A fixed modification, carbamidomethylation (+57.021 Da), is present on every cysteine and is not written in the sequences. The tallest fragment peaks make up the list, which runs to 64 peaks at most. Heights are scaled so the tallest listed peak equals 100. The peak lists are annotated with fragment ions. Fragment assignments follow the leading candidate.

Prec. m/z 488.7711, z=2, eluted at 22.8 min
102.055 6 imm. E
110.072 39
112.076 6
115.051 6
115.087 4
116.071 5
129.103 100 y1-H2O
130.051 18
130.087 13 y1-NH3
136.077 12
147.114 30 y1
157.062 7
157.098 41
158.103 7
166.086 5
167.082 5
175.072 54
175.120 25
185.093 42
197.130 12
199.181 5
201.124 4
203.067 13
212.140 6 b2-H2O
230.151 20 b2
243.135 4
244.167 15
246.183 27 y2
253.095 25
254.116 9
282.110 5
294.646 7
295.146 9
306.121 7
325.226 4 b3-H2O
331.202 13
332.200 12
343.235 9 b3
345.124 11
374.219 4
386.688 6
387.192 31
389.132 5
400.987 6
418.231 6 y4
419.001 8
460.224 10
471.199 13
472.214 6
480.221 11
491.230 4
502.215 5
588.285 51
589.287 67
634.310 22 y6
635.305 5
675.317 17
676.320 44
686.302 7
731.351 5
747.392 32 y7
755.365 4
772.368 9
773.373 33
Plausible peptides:
1) TKISEGDVK (prob. 99%)
Mods: none; Chemical formula: C41H73N11O16; Calculated monoisotopic mass: 975.5237 Da; Bonds covered: 5 of 8; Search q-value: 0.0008; Precursor neutral mass: 975.528 Da; Residues the ladder does not order: T1-K2, S4-E5, G6-D7

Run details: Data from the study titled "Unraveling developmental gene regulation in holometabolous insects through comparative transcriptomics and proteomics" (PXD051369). The analysed material came from Bombyx mori. The peptides come from proteins digested with trypsin. Fragmentation by HCD; spectra measured on Orbitrap Exploris 480.